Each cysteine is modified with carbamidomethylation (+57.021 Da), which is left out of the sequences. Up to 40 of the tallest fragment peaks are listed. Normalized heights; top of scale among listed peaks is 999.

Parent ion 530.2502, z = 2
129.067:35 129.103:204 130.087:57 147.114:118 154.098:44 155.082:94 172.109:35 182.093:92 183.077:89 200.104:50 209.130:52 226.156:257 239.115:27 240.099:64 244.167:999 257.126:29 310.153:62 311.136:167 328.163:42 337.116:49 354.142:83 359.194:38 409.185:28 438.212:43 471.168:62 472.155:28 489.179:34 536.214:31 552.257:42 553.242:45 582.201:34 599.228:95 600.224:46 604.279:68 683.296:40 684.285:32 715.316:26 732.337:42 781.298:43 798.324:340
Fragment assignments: y_2 244.167; b_7-H2O 798.324; y_2-H2O 226.156; y_1-H2O 129.103; b_3-NH3 311.136; y_1 147.114; b_2-H2O 182.093; b_2-NH3 183.077; y_5 604.279; b_3-H2O 310.153; y_1-NH3 130.087; b_2 200.104; b_5-NH3 553.242; b_4-H2O 438.212; b_5-H2O 552.257; y_6 732.337; b_3 328.163; b_6-H2O 683.296; y_3 359.194; a_2 172.109; int(QNMD) 489.179; b_6-NH3 684.285; int(QQ) 257.126; y_6-NH3 715.316
Assignment: QAQQNMDPK
Estimated probability: 99%
Theoretical neutral mass: 1058.4815 Da
Backbone bonds with an ion: 6 of 8
Measured neutral mass: 1058.486 Da
Residues the ladder does not order: Q1-A2, N5-M6

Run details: The biological source of the sample is Homo sapiens. Proteins were digested with trypsin. Note that fragmentation was by HCD.